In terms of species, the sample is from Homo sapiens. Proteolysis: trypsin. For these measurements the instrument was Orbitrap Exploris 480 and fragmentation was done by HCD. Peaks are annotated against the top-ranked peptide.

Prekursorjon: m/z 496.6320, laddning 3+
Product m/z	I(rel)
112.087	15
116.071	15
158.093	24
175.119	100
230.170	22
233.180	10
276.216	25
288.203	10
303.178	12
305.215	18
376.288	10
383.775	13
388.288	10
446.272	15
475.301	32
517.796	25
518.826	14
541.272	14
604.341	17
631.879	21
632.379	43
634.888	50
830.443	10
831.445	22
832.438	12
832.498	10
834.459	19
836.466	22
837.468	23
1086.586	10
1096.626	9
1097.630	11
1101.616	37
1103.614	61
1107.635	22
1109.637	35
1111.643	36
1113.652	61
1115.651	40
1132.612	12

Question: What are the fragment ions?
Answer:
- immonium R-NH3, 112.09
- y1-NH3, 158.09
- y1, 175.12
- y2, 288.20
- cleaved tag, 305.22
- y4, 446.27
- p-CH4SO^3, 475.30
- y7^2, 518.83
- y6, 604.34

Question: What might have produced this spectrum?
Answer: {"(+304.21)-M(+15.99)K(+304.21)ASGTLR": "high"}

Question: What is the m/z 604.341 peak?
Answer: m/z 604.341 corresponds to y6, i.e. the last 6 residues (ASGTLR), charge 1+.

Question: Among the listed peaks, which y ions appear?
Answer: y1, y2, y4, y6 and y7.

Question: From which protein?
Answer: Large ribosomal subunit protein eL20 (RPL18A, Q02543), residues 1 to 8.

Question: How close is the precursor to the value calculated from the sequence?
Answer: The m/z should be 496.6335 in theory, so the error is -3.0 ppm.